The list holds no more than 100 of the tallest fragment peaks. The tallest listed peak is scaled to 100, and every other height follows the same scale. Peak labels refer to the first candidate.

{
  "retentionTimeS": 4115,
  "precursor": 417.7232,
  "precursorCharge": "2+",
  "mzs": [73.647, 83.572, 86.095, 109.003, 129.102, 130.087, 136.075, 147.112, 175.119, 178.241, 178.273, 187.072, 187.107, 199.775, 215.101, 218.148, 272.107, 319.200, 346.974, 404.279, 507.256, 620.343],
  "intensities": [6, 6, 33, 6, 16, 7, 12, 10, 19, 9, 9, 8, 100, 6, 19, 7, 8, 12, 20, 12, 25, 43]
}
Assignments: 147.11 -> y1+; 218.15 -> y2+; 319.20 -> y3+; 507.26 -> y5+; 620.34 -> y6+; 215.10 -> b2+; 129.10 -> y1-H2O+; 130.09 -> y1-NH3+; 187.11 -> a2+; 86.10 -> imm(L/I)
Rank 1: DVLGMTAK (prob. 0.99)
Calculated monoisotopic mass: 833.4317 Da
Backbone bonds with an ion: 5 of 7
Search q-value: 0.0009

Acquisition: Conditions of this sample: organism: Saccharomyces cerevisiae. Protease: trypsin. Fragmentation was carried out by HCD.